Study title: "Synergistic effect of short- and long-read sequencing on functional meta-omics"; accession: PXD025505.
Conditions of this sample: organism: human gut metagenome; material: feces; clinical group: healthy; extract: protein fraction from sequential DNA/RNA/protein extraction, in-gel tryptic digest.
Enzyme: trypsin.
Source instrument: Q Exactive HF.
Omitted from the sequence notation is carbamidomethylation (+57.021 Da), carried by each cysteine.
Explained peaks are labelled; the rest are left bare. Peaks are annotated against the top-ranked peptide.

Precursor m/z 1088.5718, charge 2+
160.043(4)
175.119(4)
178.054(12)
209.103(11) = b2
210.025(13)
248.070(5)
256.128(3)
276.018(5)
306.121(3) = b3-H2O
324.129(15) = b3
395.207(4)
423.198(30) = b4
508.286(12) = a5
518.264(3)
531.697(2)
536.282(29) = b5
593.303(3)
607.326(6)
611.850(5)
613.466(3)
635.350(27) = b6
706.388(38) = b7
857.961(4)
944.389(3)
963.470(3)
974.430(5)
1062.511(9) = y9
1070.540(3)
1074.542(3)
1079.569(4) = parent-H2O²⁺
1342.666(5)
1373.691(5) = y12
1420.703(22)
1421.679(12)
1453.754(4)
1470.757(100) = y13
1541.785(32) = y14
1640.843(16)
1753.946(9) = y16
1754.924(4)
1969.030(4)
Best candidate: HADVIVAPPTLPGRDEPYTK - fairly confident
PTMs: none
Elemental formula: C98H154N26O30
Error: -1.5 ppm
Cleavages seen: 8 of 19
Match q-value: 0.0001
Measured neutral mass: 2175.129 Da
Stretches of unproven order: H1-A2, P9-L11, P12-K20